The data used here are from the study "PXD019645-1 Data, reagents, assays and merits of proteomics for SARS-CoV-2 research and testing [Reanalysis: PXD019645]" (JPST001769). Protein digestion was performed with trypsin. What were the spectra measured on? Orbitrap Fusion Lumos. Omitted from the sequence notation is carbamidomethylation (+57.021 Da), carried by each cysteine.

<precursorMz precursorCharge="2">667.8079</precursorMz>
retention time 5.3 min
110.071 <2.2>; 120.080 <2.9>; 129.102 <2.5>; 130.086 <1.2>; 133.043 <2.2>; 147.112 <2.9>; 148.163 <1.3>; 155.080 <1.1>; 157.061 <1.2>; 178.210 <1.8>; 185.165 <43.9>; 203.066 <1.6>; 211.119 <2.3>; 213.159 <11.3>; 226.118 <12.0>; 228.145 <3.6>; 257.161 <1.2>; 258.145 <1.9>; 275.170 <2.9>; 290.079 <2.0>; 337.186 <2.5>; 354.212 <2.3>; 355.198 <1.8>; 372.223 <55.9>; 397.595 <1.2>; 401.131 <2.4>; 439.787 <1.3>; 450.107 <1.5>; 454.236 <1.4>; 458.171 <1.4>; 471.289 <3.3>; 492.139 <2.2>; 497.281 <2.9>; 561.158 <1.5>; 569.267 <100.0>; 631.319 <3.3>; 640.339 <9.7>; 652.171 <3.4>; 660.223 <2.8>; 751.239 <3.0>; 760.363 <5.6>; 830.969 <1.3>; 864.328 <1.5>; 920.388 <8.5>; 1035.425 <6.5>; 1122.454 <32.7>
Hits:
  VISDCECVPQK (near certain)
Formula: C54H91N15O20S2
Intensity explained: 58%
Measured neutral mass: 1333.601 Da
Fragment assignments: y1-H2O at 129.102, y1-NH3 at 130.086, imm(C(cam)) at 133.043, y1 at 147.112, a2 at 185.165, internal SD at 203.066, b2 at 213.159, internal PQ at 226.118, y2-H2O at 257.161, y2-NH3 at 258.145, y2 at 275.170, internal CE at 290.079, y3-H2O at 354.212, y3-NH3 at 355.198, y3 at 372.223, internal CEC at 450.107, y4 at 471.289, internal SDCE at 492.139, y5 at 631.319, y6 at 760.363, b7 at 864.328, y7 at 920.388, y8 at 1035.425, y9 at 1122.454